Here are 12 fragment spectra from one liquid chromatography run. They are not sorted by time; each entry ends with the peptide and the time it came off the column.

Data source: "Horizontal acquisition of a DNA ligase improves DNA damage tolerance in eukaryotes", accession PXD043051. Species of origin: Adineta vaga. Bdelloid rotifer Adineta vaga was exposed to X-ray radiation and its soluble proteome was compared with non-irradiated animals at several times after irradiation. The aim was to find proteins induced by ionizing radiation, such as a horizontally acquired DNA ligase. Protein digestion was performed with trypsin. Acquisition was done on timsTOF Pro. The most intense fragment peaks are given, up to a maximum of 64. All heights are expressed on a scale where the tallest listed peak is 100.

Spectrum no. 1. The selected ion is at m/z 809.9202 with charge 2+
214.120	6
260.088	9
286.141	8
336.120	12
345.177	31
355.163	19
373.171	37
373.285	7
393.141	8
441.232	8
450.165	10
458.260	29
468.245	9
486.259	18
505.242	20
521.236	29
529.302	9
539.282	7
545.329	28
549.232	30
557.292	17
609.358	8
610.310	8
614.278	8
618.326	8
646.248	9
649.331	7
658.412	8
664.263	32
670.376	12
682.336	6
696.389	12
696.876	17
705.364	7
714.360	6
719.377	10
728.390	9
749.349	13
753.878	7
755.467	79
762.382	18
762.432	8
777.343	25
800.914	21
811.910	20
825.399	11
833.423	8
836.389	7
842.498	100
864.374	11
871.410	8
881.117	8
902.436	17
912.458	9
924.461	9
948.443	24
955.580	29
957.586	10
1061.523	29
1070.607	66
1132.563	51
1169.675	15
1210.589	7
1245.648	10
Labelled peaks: 373.285 y3+ +LLK, 545.329 y5+ +GD, 658.412 y6+ +I, 755.467 y7+ +P, 842.498 y8+ +S, 955.580 y9+ +I, 1070.607 y10+ +D, 1169.675 y11+ +V, 728.390 y15++, 336.120 b3+ +YGD, 393.141 b4+ +G, 450.165 b5+ +G, 549.232 b6+ +V, 664.263 b7+ +D, 777.343 b8+ +I, 864.374 b9+ +S, 719.377 y15-H2O++, 646.248 b7-H2O+, 521.236 a6+, 749.349 a8+, 800.914 precursor-H2O++, 214.120 internal-GGV, 286.141 internal-IGD, 609.358 internal-PIGDLL
Call: YGDGGVDISPIGDLLK
Chance of being right: 99%
Recorded at 81.7 min

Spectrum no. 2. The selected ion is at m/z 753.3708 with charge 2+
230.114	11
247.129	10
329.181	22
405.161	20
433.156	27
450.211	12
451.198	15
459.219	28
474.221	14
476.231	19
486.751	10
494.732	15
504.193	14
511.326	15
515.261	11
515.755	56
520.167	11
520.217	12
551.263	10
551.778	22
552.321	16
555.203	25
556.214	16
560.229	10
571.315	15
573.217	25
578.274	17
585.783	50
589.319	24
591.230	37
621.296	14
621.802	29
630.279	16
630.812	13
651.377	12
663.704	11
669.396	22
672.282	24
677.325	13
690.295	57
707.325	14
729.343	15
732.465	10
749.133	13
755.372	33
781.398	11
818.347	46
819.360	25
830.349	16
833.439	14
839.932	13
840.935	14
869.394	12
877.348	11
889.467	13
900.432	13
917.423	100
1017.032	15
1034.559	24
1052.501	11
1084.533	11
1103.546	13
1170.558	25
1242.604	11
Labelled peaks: 247.129 y2+ +VE, 476.231 y5+ +ASA, 589.319 y6+ +I, 433.156 b4+, 591.230 b6+ +SA, 690.295 b7+ +V, 818.347 b8+ +Q, 917.423 b9+ +V, 571.315 y6-H2O+, 573.217 b6-H2O+, 672.282 b7-H2O+, 1170.558 b12-H2O+, 405.161 a4+, 230.114 internal-ASA, 329.181 internal-ASAV
Call: STDESAVQVIASAVE
Chance of being right: 99%
Recorded at 78.7 min

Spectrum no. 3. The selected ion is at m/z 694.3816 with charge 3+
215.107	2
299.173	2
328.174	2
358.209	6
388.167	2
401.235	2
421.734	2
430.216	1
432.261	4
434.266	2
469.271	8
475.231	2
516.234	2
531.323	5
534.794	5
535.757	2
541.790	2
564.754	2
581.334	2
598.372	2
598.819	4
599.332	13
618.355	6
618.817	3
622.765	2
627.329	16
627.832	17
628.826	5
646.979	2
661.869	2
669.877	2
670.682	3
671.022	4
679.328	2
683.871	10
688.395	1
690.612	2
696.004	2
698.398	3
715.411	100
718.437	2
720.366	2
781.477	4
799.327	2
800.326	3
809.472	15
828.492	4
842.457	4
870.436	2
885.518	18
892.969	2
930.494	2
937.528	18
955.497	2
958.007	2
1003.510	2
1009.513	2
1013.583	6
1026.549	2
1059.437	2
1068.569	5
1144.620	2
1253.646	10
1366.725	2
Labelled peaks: 432.261 y4+, 531.323 y5+ +V, 618.355 y6+ +S, 715.411 y7+ +P, 358.209 y7++, 828.492 y8+ +I, 885.518 y9+ +G, 1013.583 y10+ +Q, 1144.620 y11+ +M, 401.235 b3+ +IMR, 599.332 b5+ +PT, 809.472 b7+ +PI, 937.528 b8+ +Q, 469.271 b8++, 1068.569 b9+ +M, 534.794 b9++, 598.819 b10++ +Q, 1253.646 b11+ +G, 627.329 b11++, 1366.725 b12+ +I, 683.871 b12++, 627.832 y12-H2O++, 581.334 b5-H2O+, 618.817 b11-NH3++, 781.477 a7+, 299.173 internal-QGI, 388.167 internal-QMQ, 430.216 internal-MQGI
Call: IMRPTPIQMQGIPSVLSGR
Chance of being right: 99%
Recorded at 67.1 min

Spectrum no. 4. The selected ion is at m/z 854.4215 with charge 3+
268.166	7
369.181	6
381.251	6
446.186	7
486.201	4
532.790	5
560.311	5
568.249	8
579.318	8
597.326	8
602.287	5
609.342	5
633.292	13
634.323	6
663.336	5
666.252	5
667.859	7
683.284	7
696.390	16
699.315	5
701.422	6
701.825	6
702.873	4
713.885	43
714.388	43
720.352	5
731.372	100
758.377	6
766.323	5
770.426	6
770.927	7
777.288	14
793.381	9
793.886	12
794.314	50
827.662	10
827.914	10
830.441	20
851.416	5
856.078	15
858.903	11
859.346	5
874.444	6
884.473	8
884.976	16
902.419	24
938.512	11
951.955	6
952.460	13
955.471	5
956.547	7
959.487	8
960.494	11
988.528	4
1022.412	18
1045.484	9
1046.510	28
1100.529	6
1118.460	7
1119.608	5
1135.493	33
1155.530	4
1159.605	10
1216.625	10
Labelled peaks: 634.323 y6+, 731.372 y7+ +P, 830.441 y8+ +V, 959.487 y9+ +E, 1046.510 y10+ +S, 1159.605 y11+ +L, 1216.625 y12+ +G, 713.885 y14++ +PI, 770.426 y15++ +L, 884.473 y17++ +PM, 666.252 b5+, 794.314 b6+ +Q, 1022.412 b8+ +PM, 1135.493 b9+ +L, 777.288 b6-NH3+, 1118.460 b9-NH3+, 766.323 a6+, 268.166 internal-PIG, 381.251 internal-LPIG, 486.201 internal-PGEAM, 597.326 internal-PIGLSE, 609.342 internal-PMLPIG, 714.388 y14++ iso1, 770.927 y15++ iso1, 884.976 y17++ iso1
Call: IYC(cam)DNQPMLPIGLSEVPGEAMVK
Chance of being right: 99%
Recorded at 84.5 min

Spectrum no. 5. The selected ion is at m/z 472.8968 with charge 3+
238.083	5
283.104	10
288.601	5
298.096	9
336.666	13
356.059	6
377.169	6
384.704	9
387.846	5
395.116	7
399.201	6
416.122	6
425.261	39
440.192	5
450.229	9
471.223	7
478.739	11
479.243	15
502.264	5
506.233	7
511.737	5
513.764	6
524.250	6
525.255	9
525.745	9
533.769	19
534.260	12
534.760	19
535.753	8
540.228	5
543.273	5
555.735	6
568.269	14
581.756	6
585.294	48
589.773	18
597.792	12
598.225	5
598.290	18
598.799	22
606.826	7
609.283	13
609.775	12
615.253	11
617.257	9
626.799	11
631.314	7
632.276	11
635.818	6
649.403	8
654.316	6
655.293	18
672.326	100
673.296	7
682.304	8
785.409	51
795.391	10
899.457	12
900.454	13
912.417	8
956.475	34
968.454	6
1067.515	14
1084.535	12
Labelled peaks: 425.261 y3+ +HLR, 585.294 y4+ +C(cam), 672.326 y5+ +S, 336.666 y5++, 785.409 y6+ +L, 899.457 y7+ +N, 450.229 y7++, 956.475 y8+ +G, 478.739 y8++, 1084.535 y9+ +Q, 632.276 b6+, 568.269 y4-NH3+, 654.316 y5-H2O+, 655.293 y5-NH3+, 1067.515 y9-NH3+, 533.769 y9-H2O++, 534.260 y9-NH3++, 597.792 y10-H2O++, 598.290 y10-NH3++, 626.799 y11-NH3++, 615.253 b6-NH3+, 298.096 internal-C(cam)H, 900.454 y7+ iso1
Call: FGQQGNLSC(cam)HLR
Chance of being right: 99%
Recorded at 21.4 min

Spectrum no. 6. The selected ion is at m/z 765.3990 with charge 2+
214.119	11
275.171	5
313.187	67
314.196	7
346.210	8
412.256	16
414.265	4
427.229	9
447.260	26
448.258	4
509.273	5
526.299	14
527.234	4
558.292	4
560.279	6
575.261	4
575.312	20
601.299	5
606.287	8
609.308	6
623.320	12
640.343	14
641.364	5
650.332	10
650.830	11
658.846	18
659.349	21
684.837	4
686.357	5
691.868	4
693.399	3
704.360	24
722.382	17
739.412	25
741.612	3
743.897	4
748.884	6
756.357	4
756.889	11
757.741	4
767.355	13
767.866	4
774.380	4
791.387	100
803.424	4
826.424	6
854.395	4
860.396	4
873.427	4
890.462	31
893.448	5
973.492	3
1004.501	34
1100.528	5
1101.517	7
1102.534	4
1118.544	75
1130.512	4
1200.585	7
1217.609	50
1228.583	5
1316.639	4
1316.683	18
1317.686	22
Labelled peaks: 275.171 y2+ +QK, 346.210 y3+ +A, 447.260 y4+ +T, 575.312 y5+ +Q, 704.360 y6+ +E, 791.387 y7+ +S, 890.462 y8+ +V, 1004.501 y9+ +N, 1118.544 y10+ +N, 1217.609 y11+ +V, 609.308 y11++, 1316.683 y12+ +V, 658.846 y12++, 214.119 b2+ +NV, 313.187 b3+ +V, 412.256 b4+ +V, 526.299 b5+ +N, 640.343 b6+ +N, 739.412 b7+ +V, 558.292 y5-NH3+, 686.357 y6-H2O+, 873.427 y8-NH3+, 1100.528 y10-H2O+, 1101.517 y10-NH3+, 1200.585 y11-NH3+, 650.332 y12-NH3++, 509.273 b5-NH3+, 623.320 b6-NH3+, 722.382 b7-NH3+, 756.889 precursor-NH3++, 427.229 internal-VVNN, 650.830 y12-NH3++ iso1, 659.349 y12++ iso1, 1317.686 y12+ iso1
Call: NVVVNNVSEQTAQK
Chance of being right: 99%
Recorded at 22.9 min

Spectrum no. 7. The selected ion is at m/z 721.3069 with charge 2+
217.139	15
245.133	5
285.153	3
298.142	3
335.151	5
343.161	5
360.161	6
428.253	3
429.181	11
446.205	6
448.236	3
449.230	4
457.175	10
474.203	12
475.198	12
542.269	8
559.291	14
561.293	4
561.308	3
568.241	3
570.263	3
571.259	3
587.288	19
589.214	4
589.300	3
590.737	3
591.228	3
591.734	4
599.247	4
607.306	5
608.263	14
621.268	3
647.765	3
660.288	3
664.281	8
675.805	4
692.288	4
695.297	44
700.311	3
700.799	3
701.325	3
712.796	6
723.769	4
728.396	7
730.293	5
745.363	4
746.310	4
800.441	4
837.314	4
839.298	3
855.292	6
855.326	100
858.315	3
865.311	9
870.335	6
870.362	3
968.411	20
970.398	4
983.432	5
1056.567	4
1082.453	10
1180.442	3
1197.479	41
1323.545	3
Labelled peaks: 335.151 y2+ +C(cam)R, 448.236 y3+ +L, 608.263 y4+ +C(cam), 695.297 y5+ +S, 855.326 y6+ +C(cam), 968.411 y7+ +I, 1082.453 y8+ +N, 1197.479 y9+ +D, 599.247 y9++, 245.133 b2+ +MI, 360.161 b3+ +D, 474.203 b4+ +N, 587.288 b5+ +I, 591.228 y4-NH3+, 837.314 y6-H2O+, 1180.442 y9-NH3+, 590.737 y9-NH3++, 457.175 b4-NH3+, 570.263 b5-NH3+, 730.293 b6-NH3+, 217.139 a2+, 446.205 a4+, 559.291 a5+, 712.796 precursor-NH3++, 343.161 internal-IDN, 475.198 internal-NIC(cam)S
Call: MIDNIC(cam)SC(cam)LC(cam)R
Chance of being right: 99%
Recorded at 45.7 min

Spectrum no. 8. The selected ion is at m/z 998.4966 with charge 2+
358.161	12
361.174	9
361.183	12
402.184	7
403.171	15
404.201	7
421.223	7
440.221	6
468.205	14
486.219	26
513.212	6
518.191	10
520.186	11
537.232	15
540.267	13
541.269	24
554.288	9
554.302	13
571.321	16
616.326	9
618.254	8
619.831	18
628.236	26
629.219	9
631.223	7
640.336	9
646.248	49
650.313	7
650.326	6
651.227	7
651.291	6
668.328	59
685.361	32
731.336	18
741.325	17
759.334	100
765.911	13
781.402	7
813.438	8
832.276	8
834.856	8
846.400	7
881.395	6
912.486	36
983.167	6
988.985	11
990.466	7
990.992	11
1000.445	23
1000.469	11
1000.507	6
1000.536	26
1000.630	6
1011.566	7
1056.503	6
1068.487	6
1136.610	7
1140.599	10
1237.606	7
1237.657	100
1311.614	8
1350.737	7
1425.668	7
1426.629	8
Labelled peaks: 361.183 y3+ +GER, 571.321 y5+ +PL, 685.361 y6+ +N, 912.486 y8+ +NI, 1011.566 y9+ +V, 1140.599 y10+ +E, 1237.657 y11+ +P, 1350.737 y12+ +I, 358.161 b3+ +EDL, 486.219 b4+ +Q, 646.248 b5+ +C(cam), 759.334 b6+ +I, 1311.614 b11+, 1425.668 b12+ +N, 554.288 y5-NH3+, 668.328 y6-NH3+, 468.205 b4-H2O+, 628.236 b5-H2O+, 629.219 b5-NH3+, 741.325 b6-H2O+, 618.254 a5+, 731.336 a6+
Call: EDLQC(cam)IPEVNINPLGER
Chance of being right: 99%
Recorded at 75.0 min

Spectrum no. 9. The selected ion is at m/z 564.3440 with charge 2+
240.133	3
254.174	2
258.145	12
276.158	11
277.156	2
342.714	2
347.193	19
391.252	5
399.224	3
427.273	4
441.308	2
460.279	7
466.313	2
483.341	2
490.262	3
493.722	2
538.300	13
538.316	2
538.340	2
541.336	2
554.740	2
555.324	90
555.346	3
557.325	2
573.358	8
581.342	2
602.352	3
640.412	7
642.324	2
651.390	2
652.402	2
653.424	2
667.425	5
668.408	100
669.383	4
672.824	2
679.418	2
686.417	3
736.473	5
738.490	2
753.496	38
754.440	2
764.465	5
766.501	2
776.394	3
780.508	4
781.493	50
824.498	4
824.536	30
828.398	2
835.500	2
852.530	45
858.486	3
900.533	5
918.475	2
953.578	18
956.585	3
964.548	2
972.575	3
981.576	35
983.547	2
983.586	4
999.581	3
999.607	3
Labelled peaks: 276.158 y2+ +EK, 347.193 y3+ +A, 460.279 y4+ +I, 573.358 y5+ +I, 858.486 y8+ +LGD, 555.324 b5+, 668.408 b6+ +I, 781.493 b7+ +I, 391.252 b7++, 852.530 b8+ +A, 981.576 b9+ +E, 258.145 y2-H2O+, 953.578 y9-H2O+, 538.300 b5-NH3+, 651.390 b6-NH3+, 764.465 b7-NH3+, 835.500 b8-NH3+, 964.548 b9-NH3+, 640.412 a6+, 753.496 a7+, 824.536 a8+, 555.346 precursor-H2O++, 399.224 internal-LLGD
Call: RLLGDIIAEK
Chance of being right: 99%
Recorded at 40.4 min

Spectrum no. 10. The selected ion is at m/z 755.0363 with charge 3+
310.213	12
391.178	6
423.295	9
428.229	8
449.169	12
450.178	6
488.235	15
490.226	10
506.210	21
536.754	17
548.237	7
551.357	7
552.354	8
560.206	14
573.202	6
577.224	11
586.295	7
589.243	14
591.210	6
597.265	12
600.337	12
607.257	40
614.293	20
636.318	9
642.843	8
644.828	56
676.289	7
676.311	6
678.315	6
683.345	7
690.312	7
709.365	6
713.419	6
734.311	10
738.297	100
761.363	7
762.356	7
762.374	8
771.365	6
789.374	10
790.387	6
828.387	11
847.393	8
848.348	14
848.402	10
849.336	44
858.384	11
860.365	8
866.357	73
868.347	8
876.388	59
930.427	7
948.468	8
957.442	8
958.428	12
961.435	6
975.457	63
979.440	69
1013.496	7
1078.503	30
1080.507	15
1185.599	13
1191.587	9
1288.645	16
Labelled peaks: 391.178 y3+ +DEK, 506.210 y4+ +D, 607.257 y5+ +T, 738.297 y6+ +M, 866.357 y7+ +Q, 979.440 y8+ +I, 490.226 y8++, 1078.503 y9+ +V, 1191.587 y10+ +L, 1288.645 y11+ +P, 644.828 y11++, 428.229 b3+ +WLQ, 614.293 b5+ +DA, 761.363 b6+ +F, 876.388 b7+ +D, 975.457 b8+ +V, 1185.599 b10+ +PL, 589.243 y5-H2O+, 848.348 y7-H2O+, 849.336 y7-NH3+, 961.435 y8-H2O+, 636.318 y11-NH3++, 597.265 b5-NH3+, 858.384 b7-H2O+, 957.442 b8-H2O+, 958.428 b8-NH3+, 586.295 a5+, 310.213 internal-VPL, 423.295 internal-PLVI, 449.169 internal-DAFD, 551.357 internal-PLVIQ
Call: WLQDAFDVPLVIQMTDDEK
Chance of being right: 99%
Recorded at 95.8 min

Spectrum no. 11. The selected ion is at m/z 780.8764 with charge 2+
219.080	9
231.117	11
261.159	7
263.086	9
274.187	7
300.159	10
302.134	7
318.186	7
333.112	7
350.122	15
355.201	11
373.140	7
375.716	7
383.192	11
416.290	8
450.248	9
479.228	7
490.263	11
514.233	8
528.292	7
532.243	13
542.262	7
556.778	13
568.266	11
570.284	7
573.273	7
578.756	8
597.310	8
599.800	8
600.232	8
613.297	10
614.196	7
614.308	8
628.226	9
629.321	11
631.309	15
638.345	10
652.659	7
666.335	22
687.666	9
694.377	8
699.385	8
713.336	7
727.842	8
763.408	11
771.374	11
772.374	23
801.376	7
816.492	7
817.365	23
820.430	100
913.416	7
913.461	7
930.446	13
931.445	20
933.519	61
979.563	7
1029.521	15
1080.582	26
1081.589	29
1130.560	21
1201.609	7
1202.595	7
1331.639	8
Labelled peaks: 450.248 y3+ +FQR, 763.408 y6+ +AEI, 820.430 y7+ +G, 933.519 y8+ +L, 1080.582 y9+ +F, 263.086 b2+ +MM, 350.122 b3+ +S, 628.226 b5+ +MF, 597.310 y10-H2O++, 600.232 a5+, 772.374 precursor-NH3++, 479.228 internal-SMFL, 1081.589 y9+ iso1
Call: MMSMFLGAEIFQR
Chance of being right: 99%
Recorded at 85.6 min

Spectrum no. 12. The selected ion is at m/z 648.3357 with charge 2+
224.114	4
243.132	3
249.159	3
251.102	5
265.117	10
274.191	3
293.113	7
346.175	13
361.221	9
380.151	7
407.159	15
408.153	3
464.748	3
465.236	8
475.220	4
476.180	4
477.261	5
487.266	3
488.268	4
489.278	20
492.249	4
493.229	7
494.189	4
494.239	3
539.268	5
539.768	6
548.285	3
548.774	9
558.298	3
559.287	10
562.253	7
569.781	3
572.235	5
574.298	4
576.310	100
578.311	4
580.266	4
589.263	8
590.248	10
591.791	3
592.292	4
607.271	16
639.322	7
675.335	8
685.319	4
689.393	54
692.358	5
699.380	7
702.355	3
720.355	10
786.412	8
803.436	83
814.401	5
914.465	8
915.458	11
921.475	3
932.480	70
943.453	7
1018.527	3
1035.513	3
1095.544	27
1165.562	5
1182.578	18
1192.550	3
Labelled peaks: 274.191 y2+ +VR, 361.221 y3+ +S, 489.278 y4+ +Q, 576.310 y5+ +S, 689.393 y6+ +L, 803.436 y7+ +N, 932.480 y8+ +E, 1095.544 y9+ +Y, 1182.578 y10+ +S, 591.791 y10++, 493.229 b4+, 607.271 b5+ +N, 720.355 b6+ +L, 558.298 y5-H2O+, 559.287 y5-NH3+, 786.412 y7-NH3+, 914.465 y8-H2O+, 915.458 y8-NH3+, 539.268 y9-H2O++, 539.768 y9-NH3++, 346.175 b3-H2O+, 475.220 b4-H2O+, 589.263 b5-H2O+, 590.248 b5-NH3+, 465.236 a4+, 692.358 a6+, 639.322 precursor-H2O++, 251.102 internal-SY, 265.117 internal-YE-CO, 293.113 internal-YE, 407.159 internal-YEN, 494.189 internal-SYEN, 592.292 y10++ iso1
Call: LSYENLSQSVR
Chance of being right: 99%
Recorded at 40.1 min